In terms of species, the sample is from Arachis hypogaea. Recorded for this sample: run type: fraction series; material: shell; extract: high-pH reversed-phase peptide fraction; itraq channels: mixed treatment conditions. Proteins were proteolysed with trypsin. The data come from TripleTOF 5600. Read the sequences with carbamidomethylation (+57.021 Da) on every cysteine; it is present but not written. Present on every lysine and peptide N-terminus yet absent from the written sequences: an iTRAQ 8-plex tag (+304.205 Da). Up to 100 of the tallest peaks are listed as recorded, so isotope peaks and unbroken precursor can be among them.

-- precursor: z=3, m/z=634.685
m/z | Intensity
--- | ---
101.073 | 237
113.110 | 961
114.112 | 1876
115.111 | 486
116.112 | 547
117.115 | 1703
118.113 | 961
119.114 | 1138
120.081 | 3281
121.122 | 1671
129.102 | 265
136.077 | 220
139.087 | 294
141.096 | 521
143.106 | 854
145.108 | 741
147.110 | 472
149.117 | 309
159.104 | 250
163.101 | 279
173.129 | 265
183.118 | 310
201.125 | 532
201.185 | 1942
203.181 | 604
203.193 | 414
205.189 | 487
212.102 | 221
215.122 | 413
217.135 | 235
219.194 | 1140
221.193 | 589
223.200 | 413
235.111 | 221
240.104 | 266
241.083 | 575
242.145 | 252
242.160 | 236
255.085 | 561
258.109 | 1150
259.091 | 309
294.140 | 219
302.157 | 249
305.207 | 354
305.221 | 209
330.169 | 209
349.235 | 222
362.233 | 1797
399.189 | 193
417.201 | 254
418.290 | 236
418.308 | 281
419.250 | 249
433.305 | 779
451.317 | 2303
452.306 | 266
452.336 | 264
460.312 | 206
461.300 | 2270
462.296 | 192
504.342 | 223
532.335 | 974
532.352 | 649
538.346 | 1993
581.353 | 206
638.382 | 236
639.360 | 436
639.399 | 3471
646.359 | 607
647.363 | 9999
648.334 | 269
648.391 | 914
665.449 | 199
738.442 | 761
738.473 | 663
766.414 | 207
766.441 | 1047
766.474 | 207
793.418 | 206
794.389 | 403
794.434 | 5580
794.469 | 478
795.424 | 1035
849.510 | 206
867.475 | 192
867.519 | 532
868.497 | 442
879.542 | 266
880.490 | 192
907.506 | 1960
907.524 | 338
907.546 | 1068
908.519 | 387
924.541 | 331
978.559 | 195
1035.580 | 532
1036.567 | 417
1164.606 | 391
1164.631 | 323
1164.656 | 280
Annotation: y1 +K at 451.317; y2 +S at 538.346; y3 +T at 639.399; y4 +V at 738.473; y5 +E at 867.519; b1 +G at 362.233; b2 +V at 461.300; b3 +A at 532.335; b4 +D at 647.363; b5 +F at 794.434; b6 +L at 907.524; b7 +Q at 1035.580; b8 +E at 1164.631; y5-H2O at 849.510; y6-NH3 at 978.559; a2 at 433.305; a3 at 504.342; a5 at 766.441; int VT-CO at 173.129; int VT at 201.125; int QE at 258.109; reporter ion at 113.110; reporter ion at 114.112; reporter ion at 115.111; reporter ion at 116.112; reporter ion at 117.115; reporter ion at 118.113; reporter ion at 119.114; reporter ion at 121.122; b6 isotope at 908.519
Plausible peptides:
#1 GVADFLQEVTSK: 0.99
Molecular formula: C71[13C]14H140N20[15N]2O26; Monoisotopic mass: 1901.0720 Da; Matched intensity: 58%; Precursor neutral mass: 1901.033 Da